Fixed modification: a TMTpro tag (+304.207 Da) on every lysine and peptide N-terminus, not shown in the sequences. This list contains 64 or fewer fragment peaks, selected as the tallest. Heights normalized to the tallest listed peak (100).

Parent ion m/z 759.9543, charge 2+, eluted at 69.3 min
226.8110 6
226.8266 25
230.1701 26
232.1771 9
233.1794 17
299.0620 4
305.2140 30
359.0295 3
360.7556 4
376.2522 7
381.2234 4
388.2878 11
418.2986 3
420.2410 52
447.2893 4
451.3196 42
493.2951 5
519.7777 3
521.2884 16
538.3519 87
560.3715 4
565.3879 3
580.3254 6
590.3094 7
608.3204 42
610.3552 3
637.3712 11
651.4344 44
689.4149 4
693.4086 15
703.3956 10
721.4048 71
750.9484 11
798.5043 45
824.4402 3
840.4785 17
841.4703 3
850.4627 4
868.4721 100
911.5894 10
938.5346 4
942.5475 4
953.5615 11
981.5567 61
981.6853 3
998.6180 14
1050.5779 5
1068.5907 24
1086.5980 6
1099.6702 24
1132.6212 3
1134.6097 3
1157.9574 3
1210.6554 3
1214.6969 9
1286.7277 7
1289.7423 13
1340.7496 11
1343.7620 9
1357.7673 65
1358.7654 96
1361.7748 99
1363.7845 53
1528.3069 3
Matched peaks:
ion	m/z
b(5)	868.4721
y(2)	538.3519
b(4)	721.4048
b(6)	981.5567
b(1)	420.2410
y(4)	798.5043
y(3)	651.4344
b(3)	608.3204
y(1)	451.3196
intact tag	305.2140
y(7)	1099.6702
b(7)	1068.5907
a(5)	840.4785
b(2)	521.2884
a(4)	693.4086
y(6)	998.6180
precursor-18^2	750.9484
a(6)	953.5615
b(4)-18	703.3956
y(5)	911.5894
b(3)-18	590.3094
a(3)	580.3254
b(7)-18	1050.5779
a(2)	493.2951
b(5)-18	850.4627
y(5)-18^2	447.2893
Peptide call: DTSLFISK, firm, 99%
Modifications: only the fixed ones | Error: -0.7 ppm | Backbone bonds with an ion: 7 of 7 | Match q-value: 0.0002 | Organism: Bdellovibrio bacteriovorus | Measured neutral mass: 1517.894 Da

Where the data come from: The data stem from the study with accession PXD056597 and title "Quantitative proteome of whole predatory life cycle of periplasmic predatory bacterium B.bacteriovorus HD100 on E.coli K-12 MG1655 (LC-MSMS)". The analysed material came from Bdellovibrio bacteriovorus HD100. Recorded for this sample: strain: HD100 and K-12 MG1655; material: cell pellet; genotype: wild type; medium: Ca/HEPES buffer. Proteins were digested with trypsin. Recorded on Orbitrap Fusion Lumos.